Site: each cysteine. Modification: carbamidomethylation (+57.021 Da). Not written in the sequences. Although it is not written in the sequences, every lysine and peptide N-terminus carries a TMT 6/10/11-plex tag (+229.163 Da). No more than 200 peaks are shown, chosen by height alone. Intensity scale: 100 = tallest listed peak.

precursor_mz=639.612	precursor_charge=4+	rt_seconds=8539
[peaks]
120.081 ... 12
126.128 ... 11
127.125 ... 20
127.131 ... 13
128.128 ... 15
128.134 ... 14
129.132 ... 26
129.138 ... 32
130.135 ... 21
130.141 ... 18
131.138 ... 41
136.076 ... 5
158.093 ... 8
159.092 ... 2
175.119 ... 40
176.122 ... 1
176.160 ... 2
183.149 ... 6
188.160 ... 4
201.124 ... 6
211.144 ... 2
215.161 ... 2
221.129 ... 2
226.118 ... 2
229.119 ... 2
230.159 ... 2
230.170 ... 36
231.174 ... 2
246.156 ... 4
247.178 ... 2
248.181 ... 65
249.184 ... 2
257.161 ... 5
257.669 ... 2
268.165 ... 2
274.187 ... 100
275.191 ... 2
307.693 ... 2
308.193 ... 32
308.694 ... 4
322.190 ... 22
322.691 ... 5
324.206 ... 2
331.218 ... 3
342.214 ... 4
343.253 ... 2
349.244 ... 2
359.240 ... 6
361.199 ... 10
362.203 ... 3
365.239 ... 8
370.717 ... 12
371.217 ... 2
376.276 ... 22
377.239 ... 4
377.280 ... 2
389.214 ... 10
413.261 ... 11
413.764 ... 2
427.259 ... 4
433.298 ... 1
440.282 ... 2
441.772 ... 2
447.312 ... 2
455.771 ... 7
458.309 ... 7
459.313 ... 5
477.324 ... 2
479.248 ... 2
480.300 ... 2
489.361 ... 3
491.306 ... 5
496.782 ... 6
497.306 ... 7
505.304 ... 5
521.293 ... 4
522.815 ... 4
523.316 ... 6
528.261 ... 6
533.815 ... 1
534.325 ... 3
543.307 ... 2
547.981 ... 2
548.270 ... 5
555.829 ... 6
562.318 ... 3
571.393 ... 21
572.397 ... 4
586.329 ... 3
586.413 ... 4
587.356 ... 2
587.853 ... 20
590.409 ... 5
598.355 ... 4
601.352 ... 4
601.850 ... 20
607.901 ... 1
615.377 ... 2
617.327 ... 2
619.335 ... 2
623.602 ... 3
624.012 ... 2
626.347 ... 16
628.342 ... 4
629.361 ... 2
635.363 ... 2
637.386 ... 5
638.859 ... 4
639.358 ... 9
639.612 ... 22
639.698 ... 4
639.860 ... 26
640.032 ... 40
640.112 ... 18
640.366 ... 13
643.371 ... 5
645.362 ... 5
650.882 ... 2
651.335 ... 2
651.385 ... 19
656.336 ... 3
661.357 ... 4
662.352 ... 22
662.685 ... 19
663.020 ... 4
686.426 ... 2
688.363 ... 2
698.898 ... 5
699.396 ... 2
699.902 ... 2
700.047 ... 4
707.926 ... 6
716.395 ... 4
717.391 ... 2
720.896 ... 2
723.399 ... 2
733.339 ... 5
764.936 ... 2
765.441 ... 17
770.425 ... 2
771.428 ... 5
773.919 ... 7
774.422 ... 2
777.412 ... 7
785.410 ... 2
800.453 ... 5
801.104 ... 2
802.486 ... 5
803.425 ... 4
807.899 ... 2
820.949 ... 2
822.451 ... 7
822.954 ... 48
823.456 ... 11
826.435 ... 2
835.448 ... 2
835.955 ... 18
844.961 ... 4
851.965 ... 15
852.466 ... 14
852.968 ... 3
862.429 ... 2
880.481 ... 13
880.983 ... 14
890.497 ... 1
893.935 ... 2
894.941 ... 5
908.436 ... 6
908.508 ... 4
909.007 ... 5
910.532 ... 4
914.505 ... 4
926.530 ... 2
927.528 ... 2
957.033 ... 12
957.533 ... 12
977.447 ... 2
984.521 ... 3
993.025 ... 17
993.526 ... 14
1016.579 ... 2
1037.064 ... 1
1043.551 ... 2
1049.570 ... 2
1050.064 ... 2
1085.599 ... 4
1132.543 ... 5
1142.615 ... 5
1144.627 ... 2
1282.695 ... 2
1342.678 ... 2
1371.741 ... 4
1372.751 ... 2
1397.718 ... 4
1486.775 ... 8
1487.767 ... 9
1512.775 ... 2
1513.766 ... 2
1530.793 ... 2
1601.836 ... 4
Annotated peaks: 175.119 is y1 +R, 246.156 is y2 +A, 359.240 is y3 +I, 458.309 is y4 +V, 571.393 is y5 +L, 686.426 is y6 +D, 914.505 is y8 +NN, 1043.551 is y9 +E, 1142.615 is y10 +V, 723.399 is y12(2+) +FR, 773.919 is y13(2+) +T, 851.965 is y15(2+) +GV, 908.508 is y16(2+) +L, 957.033 is y17(2+) +P, 257.669 is b3(2+) +RAG, 643.371 is b4 +E, 322.190 is b4(2+), 370.717 is b5(2+) +P, 427.259 is b6(2+) +L, 910.532 is b7 +G, 455.771 is b7(2+), 505.304 is b8(2+) +V, 555.829 is b9(2+) +T, 629.361 is b10(2+) +F, 547.981 is b13(3+) +RVE, 624.012 is b15(3+) +NN, 993.025 is b16(2+) +D, 662.352 is b16(3+), 1049.570 is b17(2+) +L, 700.047 is b17(3+), 158.093 is y1-17, 342.214 is y3-17, 440.282 is b2-17, 497.306 is b3-17, 626.347 is b4-17, 698.898 is b11-17(2+), 615.377 is a4, 639.612 is precursor(4+), 268.165 is int. PLG, 120.081 is imm. F, 230.170 is cleaved tag, 126.128 is reporter ion, 127.125 is reporter ion, 127.131 is reporter ion, 128.128 is reporter ion, 128.134 is reporter ion, 129.132 is reporter ion, 129.138 is reporter ion, 130.135 is reporter ion, 130.141 is reporter ion, 131.138 is reporter ion, 176.122 is y1 iso1, 231.174 is cleaved tag iso1, 322.691 is b4(2+) iso1, 371.217 is b5(2+) iso1, 572.397 is y5 iso1, 639.860 is precursor(4+) iso1, 640.112 is precursor(4+) iso2, 640.366 is precursor(4+) iso3, 662.685 is b16(3+) iso1, 663.020 is b16(3+) iso2, 699.396 is b11-17(2+) iso1, 699.902 is b11-17(2+) iso2, 774.422 is y13(2+) iso1, 852.466 is y15(2+) iso1, 852.968 is y15(2+) iso2, 909.007 is y16(2+) iso1, 957.533 is y17(2+) iso1, 993.526 is b16(2+) iso1, 1050.064 is b17(2+) iso1
Assignment: RAGEPLGVTFRVENNDLVIAR
Certainty: 99%
Modified residues: only the fixed ones | Share of listed intensity explained: 46% | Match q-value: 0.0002 | Protein match: Protein PALS2 (PALS2, Q9NZW5) | Position in protein: 136-156 | Organism: Homo sapiens | Neutral mass: 2554.419 Da | Order taken from the database: R1-G3

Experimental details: Sample origin: Homo sapiens. Conditions of this sample: material: lung tissue; clinical group: never-smoker lung adenocarcinoma without EGFR or ALK alteration; extract: tryptic peptides, high-pH reversed-phase fraction, global proteome; fraction: 19. enzyme=trypsin. Fragmentation by HCD; spectra measured on Q Exactive.